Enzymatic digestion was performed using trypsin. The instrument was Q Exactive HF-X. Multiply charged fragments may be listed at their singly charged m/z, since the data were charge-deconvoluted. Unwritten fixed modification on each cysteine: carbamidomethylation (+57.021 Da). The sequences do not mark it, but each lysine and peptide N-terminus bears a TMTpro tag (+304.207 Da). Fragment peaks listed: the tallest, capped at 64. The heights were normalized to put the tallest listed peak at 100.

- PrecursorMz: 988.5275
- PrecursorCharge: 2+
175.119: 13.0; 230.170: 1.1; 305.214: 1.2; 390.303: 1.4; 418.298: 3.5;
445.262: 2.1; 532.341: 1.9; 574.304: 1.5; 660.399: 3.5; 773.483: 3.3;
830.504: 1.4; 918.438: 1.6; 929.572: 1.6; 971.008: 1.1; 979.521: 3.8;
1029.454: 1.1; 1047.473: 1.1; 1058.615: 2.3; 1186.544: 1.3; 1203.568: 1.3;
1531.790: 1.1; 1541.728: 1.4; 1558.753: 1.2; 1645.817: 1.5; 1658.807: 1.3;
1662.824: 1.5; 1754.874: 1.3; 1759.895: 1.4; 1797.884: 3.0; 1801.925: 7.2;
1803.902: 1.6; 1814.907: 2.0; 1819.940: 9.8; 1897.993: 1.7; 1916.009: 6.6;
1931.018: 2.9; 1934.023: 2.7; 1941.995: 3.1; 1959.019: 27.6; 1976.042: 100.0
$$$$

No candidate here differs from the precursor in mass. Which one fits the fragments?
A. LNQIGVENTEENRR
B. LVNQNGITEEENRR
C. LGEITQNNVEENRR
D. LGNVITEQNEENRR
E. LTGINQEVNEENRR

Answer: A, LNQIGVENTEENRR.

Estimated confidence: confident, 99%
Labelled peaks: y1+ 175.119 | whole tag 305.214 | a1+ 390.303 | b1+ 418.298 | y3+ 445.262 | b2+ 532.341 | y4+ 574.304 | b3+ 660.399 | b4+ 773.483 | b5+ 830.504 | y7+ 918.438 | b6+ 929.572 | parent-H2O++ 979.521 | y8+ 1047.473 | b7+ 1058.615 | y10-NH3+ 1186.544 | y10+ 1203.568 | b11+ 1531.790 | y13-NH3+ 1541.728 | y13+ 1558.753 | b13+ 1801.925 | parent+ 1976.042